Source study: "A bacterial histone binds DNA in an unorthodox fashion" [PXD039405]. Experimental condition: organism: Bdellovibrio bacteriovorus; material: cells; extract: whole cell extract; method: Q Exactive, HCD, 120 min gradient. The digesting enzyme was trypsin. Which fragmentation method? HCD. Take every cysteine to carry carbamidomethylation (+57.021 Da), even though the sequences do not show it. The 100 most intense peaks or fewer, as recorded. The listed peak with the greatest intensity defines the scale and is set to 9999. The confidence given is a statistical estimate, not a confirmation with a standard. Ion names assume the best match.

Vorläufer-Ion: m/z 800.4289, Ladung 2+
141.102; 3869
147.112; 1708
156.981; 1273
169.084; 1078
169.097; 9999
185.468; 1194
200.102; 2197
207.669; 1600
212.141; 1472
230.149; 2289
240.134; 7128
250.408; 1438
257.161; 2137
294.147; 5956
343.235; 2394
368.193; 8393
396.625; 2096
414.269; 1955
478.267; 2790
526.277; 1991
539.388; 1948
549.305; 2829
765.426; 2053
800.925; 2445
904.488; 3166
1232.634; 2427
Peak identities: a2 at 141.102, y1 at 147.112, b2 at 169.097, int. AQ at 200.102, a3 at 212.141, y2-CH4SO at 230.149, b3 at 240.134, y2 at 294.147, y3-CH4SO at 343.235, b4 at 368.193, y4-CH4SO at 414.269, y4 at 478.267, y5 at 549.305, y8 at 904.488
Candidate sequences:
1) PAAQTNINQLAAIM(ox)K (confidence 0.99)
Mods: oxidation on M14 | Calculated mass: 1598.8450 Da | Error: -1.1 ppm | Backbone bonds with an ion: 8 of 14 | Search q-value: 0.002 | From protein: Putative outer membrane protein (yiaD, Q6MJK7) | Protein's organism: Bdellovibrio bacteriovorus | Precursor neutral mass: 1598.843 Da